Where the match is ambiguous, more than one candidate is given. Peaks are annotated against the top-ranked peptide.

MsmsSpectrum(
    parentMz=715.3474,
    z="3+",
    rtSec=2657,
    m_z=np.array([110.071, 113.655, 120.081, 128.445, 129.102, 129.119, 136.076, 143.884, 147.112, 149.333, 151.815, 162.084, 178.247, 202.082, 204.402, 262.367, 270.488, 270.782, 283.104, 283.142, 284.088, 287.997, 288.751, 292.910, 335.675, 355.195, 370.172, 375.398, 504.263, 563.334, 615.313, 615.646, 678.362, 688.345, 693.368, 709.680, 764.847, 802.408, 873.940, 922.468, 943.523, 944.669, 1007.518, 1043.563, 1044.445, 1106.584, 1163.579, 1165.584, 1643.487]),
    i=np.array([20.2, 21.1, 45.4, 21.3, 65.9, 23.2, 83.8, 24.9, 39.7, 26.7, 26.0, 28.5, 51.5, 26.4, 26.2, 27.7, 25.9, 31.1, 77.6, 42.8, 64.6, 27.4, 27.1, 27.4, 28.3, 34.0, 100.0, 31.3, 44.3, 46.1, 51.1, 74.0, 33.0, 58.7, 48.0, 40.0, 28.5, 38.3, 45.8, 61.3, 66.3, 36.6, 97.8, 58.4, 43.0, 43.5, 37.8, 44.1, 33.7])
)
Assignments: 563.334 [y4], 678.362 [y5], 1007.518 [y8], 504.263 [y8²⁺], 1106.584 [y9], 873.940 [y15²⁺], 922.468 [y16²⁺], 615.313 [y16³⁺], 943.523 [y8-CH4SO], 283.104 [b3-H2O], 284.088 [b3-NH3], 709.680 [p-NH3³⁺], 120.081 [imm(F)], 136.076 [imm(Y)], 615.646 [y16³⁺ isotope]
Top candidate: QGDPGSSVFYVSLEDKLM(ox)R
Assignment confidence: 90%
Not ruled out: none close
Calculated mass: 2143.0256 Da
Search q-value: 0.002
Organism: Prevotella intermedia
Measured neutral mass: 2143.020 Da

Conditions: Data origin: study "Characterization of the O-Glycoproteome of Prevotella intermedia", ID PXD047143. The sample under study is from Prevotella intermedia ATCC 25611 = DSM 20706. The sample: strain: ATCC 25611. The digesting enzyme was trypsin. Which instrument? Orbitrap Fusion Lumos.